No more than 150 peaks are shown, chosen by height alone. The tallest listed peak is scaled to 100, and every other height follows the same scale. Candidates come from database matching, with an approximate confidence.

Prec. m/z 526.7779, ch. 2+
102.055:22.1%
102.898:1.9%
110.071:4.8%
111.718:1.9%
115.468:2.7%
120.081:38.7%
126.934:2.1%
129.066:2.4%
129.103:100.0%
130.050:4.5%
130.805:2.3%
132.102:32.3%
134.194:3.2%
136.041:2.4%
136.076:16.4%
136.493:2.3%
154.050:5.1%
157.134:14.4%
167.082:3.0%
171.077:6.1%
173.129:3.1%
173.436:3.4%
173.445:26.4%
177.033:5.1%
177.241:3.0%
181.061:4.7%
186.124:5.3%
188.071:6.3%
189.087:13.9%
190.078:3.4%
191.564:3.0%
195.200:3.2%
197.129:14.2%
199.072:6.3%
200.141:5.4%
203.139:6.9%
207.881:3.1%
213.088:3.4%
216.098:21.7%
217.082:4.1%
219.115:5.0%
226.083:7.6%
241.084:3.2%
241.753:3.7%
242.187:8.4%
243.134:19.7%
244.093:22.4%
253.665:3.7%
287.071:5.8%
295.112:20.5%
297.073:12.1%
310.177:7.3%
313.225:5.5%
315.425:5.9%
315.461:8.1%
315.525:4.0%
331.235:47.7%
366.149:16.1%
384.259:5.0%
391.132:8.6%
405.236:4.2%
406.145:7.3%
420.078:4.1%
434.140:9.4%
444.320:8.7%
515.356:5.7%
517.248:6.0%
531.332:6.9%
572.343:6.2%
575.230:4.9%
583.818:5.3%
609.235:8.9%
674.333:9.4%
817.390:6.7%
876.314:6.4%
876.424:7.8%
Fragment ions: y3 at 331.235, imm F at 120.081, y1 at 132.102, b2 at 244.093, imm E at 102.055, a2 at 216.098, internal-M[Oxidation]FA at 366.149, b5 at 609.235, y4 at 444.320, b3 at 391.132, b2-H2O at 226.083, y2 at 203.139, y5 at 515.356, y3-H2O at 313.225, internal-AIKA at 384.259, y7++ at 405.236
Likeliest peptide: NEM[Oxidation]FAIKAL - confident
Molecular formula: C47H77N11O14S; Theoretical neutral mass: 1051.5372 Da; Precursor mass error: +3.8 ppm; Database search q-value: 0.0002; Protein match: Serine/threonine-protein kinase N2 (PKN2, Q16513); Taxon: Homo sapiens; Residues whose order the peaks leave open: N1-E2

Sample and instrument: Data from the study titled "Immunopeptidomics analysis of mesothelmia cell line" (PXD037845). organism=Homo sapiens. Protease treatment was omitted before the peptides were measured. Instrument = Orbitrap Fusion.